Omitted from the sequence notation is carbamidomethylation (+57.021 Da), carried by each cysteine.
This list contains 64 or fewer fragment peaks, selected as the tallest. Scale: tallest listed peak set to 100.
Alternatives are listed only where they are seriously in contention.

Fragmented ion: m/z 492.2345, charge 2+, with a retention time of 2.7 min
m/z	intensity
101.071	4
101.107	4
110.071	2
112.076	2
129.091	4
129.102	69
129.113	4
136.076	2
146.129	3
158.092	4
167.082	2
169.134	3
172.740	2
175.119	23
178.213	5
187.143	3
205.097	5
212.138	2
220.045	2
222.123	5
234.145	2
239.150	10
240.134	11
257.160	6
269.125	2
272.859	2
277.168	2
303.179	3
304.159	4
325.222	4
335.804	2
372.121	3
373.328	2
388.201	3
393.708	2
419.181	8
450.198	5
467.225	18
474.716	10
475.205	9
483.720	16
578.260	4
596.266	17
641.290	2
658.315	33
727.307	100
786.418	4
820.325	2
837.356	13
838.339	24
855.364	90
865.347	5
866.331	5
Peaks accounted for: 175.119: y1; 304.159: y2; 467.225: y3; 596.266: y4; 727.307: y5; 855.364: y6; 257.160: b2; 388.201: b3; 158.092: y1-NH3; 450.198: y3-NH3; 578.260: y4-H2O; 837.356: y6-H2O; 838.339: y6-NH3; 419.181: y6-H2O++; 239.150: b2-H2O; 240.134: b2-NH3; 101.107: a1; 483.720: precursor-NH3++; 101.071: imm(Q); 129.113: imm(R); 136.076: imm(Y)
Candidates, best first:
1) KQMEYER (99%)
Modifications: none
Formula: C41H66N12O14S
Precursor error: +0.2 ppm
Share of listed intensity explained: 65%
Backbone bonds with an ion: 6 of 6
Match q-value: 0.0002

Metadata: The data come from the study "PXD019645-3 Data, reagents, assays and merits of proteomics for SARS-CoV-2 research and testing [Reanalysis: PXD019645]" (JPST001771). Enzyme: trypsin. Acquisition instrument: Orbitrap Fusion Lumos.